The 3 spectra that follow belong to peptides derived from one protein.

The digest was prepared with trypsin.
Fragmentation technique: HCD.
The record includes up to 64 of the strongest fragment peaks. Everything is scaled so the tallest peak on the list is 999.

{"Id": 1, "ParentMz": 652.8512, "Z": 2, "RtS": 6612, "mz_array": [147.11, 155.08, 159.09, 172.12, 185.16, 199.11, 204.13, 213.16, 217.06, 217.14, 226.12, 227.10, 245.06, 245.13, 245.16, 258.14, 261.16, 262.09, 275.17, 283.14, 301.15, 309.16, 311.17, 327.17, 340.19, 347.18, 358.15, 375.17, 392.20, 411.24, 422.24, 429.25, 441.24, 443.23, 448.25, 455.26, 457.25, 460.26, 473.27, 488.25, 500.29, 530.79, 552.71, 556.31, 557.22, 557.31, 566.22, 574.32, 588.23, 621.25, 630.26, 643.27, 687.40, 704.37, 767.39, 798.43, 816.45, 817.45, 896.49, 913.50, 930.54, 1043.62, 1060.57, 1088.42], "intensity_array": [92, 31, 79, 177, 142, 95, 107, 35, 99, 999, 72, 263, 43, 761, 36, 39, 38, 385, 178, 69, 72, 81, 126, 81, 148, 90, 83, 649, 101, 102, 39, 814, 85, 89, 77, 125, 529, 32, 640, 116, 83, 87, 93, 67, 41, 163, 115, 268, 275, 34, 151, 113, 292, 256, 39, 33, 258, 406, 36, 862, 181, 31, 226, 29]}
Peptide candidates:
* M[Oxidation]NLILFGAPGAGK - 90%
Peak assignments: 429.25 y5+, 375.17 b3+, 817.45 y9+, 262.09 b2+, 704.37 y8+, 930.54 y10+, 275.17 y3+, 557.31 y7+, 311.17 b3-CH4SO+, 488.25 b4+, 204.13 y2+, 147.11 y1+, 347.18 a3+, 500.29 y6+, 358.15 b3-NH3+, 226.12 internal-GAP, 283.14 internal-GAPG, 245.06 b2-NH3+, 258.14 y3-NH3+, 460.26 a4+, 155.08 internal-PG, 1043.62 y11+
Probably mixed in: MLFPEITPTQK (2+, m/z 652.85): 245.13 b2+, 392.20 b3+, 473.27 y4+, 574.32 y5+, 687.40 y6+, 816.45 y7+, 913.50 y8+, 1060.57 y9+

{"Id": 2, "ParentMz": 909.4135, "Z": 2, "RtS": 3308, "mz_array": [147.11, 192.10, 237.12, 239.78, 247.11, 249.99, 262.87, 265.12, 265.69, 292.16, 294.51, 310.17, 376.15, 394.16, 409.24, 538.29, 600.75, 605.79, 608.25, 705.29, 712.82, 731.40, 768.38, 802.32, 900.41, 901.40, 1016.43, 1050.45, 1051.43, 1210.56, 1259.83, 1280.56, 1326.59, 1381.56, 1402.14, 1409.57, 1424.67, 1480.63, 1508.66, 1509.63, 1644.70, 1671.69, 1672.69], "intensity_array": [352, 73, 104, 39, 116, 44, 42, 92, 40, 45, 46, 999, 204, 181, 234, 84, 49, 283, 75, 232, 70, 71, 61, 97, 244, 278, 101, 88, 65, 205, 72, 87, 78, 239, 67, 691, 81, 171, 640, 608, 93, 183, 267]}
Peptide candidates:
* YTEVDGNRDTEEVYK - 99%
Peak assignments: 310.17 y2+, 1409.57 b12+, 1508.66 b13+, 147.11 y1+, 605.79 y10++, 1672.69 b14+ M+1, 900.41 prec-H2O++, 409.24 y3+, 705.29 b12++, 1210.56 y10+, 376.15 b3-H2O+, 1671.69 b14+, 394.16 b3+, 247.11 b2-H2O+, 237.12 a2+, 265.12 b2+, 1050.45 b9+, 538.29 y4+, 1424.67 y12+, 608.25 b5+, 768.38 y6+, 292.16 y2-H2O+

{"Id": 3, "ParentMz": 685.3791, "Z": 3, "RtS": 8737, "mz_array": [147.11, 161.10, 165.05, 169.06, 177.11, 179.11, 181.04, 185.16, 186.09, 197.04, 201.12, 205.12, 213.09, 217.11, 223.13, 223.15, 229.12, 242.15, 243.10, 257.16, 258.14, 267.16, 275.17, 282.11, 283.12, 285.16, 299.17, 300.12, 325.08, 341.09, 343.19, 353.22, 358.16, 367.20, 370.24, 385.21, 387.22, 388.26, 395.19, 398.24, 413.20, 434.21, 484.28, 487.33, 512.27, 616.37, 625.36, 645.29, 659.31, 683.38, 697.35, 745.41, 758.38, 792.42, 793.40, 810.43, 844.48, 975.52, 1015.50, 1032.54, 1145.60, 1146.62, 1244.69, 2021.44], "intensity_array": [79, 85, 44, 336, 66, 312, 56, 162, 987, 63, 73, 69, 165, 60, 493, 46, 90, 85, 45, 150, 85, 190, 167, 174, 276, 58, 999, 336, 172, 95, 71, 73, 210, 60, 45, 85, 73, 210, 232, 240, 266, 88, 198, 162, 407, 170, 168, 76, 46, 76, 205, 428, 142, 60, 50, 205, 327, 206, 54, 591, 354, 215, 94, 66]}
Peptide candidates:
* GQLVPDSIVIGMVEEVLQK - 99%
Peak assignments: 299.17 b3+, 186.09 b2+, 1032.54 y9+, 745.41 y6+, 512.27 internal-PDSIV, 169.06 b2-NH3+, 300.12 internal-PDS, 844.48 y7+, 413.20 internal-PDSI, 398.24 b4+, 388.26 y3+, 358.16 internal-VEE, 975.52 y8+, 697.35 b7+, 810.43 b8+, 282.11 internal-PDS-H2O, 616.37 y5+, 625.36 internal-PDSIVI, 275.17 y2+, 213.09 internal-PD, 487.33 y4+, 257.16 y2-H2O+, 1244.69 y11+, 229.12 internal-VE, 242.15 internal-QL, 258.14 y2-NH3+, 147.11 y1+, 201.12 internal-SI, 792.42 b8-H2O+, 1015.50 y9-NH3+, 793.40 b8-NH3+, 370.24 y3-H2O+

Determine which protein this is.
Adenylate kinase (adk, P61115, Bdellovibrio bacteriovorus).

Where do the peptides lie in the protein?
MNLILFGAPGAGK (1-13), GQLVPDSIVIGMVEEVLQK (56-74), YTEVDGNRDTEEVYK (190-204).

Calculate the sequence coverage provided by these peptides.
Sequence coverage is 22% (47 of 211 residues).